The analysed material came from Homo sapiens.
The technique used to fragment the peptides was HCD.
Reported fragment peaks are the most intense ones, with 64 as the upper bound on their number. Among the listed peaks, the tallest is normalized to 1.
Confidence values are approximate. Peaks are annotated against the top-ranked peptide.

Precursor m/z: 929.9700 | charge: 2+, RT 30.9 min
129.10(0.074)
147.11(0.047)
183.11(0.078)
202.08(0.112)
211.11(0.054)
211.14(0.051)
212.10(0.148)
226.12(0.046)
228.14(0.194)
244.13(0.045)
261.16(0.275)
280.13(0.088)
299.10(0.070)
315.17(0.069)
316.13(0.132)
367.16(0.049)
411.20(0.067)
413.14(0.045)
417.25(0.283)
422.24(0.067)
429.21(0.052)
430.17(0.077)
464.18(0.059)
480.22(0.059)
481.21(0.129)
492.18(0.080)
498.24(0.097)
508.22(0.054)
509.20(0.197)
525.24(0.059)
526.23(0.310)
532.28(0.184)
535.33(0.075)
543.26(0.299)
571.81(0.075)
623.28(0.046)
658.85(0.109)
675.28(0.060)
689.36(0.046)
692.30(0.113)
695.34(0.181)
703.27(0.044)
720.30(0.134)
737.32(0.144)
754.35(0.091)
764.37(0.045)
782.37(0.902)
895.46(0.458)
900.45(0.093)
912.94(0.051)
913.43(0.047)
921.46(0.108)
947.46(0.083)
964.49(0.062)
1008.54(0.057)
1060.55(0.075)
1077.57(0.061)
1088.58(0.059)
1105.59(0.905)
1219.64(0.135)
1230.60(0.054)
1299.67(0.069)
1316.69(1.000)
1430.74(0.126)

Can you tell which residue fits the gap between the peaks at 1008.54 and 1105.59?
Observed 97.05, residue mass 97.05, matched to proline (P).

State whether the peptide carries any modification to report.
No, none to report.

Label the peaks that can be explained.
y12 1316.69 | y10 1105.59 | y7 782.37 | y8 895.46 | b5-NH3 526.23 | b5 543.26 | y4 417.25 | y2 261.16 | b2 228.14 | y5 532.28 | y6 695.34 | internal NP 212.10 | b7-NH3 737.32 | y11 1219.64 | internal NSN 316.13 | y13 1430.74 | internal NS 202.08 | y12 2+ 658.85 | prec-NH3 2+ 921.46 | b7 754.35 | b9-NH3 947.46 | internal NSNN 430.17 | b10-NH3 1060.55 | internal PNPII 535.33 | y1-H2O 129.10 | y12-NH3 1299.67 | b3 315.17 | b4-H2O 411.20 | internal PNPI 422.24 | b9 964.49 | b10 1077.57 | b5-H2O 525.24 | y10-NH3 1088.58 | y9 1008.54 | b2-NH3 211.11 | b4 429.21 | internal PI 211.14 | y1 147.11 | b6-NH3 623.28 | y2-NH3 244.13

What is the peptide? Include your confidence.
#1 LNSNNPNPIISYDGVNK, probability 0.99

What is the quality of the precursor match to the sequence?
Since the calculated m/z is 929.9683, the error works out to +1.8 ppm.

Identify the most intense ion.
The peak at m/z 1316.69 comes from y12, that is, the last 12 residues (PNPIISYDGVNK), charge 1+.

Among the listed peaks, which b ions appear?
b2, b3, b4, b5, b7, b9 and b10.

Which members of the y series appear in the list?
y1, y2, y4, y5, y6, y7, y8, y9, y10, y11, y12 and y13.